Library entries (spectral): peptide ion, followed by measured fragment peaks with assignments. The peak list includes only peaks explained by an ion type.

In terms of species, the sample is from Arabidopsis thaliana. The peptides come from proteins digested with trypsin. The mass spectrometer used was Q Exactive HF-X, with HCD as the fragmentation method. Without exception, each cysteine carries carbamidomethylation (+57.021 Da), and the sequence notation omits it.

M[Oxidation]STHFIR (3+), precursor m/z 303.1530
m/z: 110.0719 I: 91 annotation: immonium H
m/z: 112.0876 I: 5 annotation: immonium R-NH3
m/z: 120.0813 I: 63 annotation: immonium F
m/z: 158.0930 I: 10 annotation: y(1)-NH3
m/z: 171.0766 I: 7 annotation: b(2)-CH4SO
m/z: 175.1194 I: 67 annotation: y(1)
m/z: 218.1393 I: 7 annotation: y(3)++
m/z: 221.1043 I: 5 annotation: int(TH-H2O)
m/z: 233.1657 I: 12 annotation: int(FI-CO)
m/z: 239.1139 I: 5 annotation: int(TH)
m/z: 257.1395 I: 4 annotation: int(HF-CO)
m/z: 261.1606 I: 5 annotation: int(FI)
m/z: 271.1769 I: 8 annotation: y(2)-NH3
m/z: 285.1344 I: 5 annotation: int(HF)
m/z: 286.6694 I: 52 annotation: y(4)++
m/z: 288.2034 I: 47 annotation: y(2)
m/z: 337.1933 I: 8 annotation: y(5)++
m/z: 371.7042 I: 10 annotation: y(6)-H2O++
m/z: 418.2483 I: 5 annotation: y(3)-NH3
m/z: 435.2725 I: 100 annotation: y(3)
m/z: 572.3321 I: 18 annotation: y(4)
Match probability: 0.99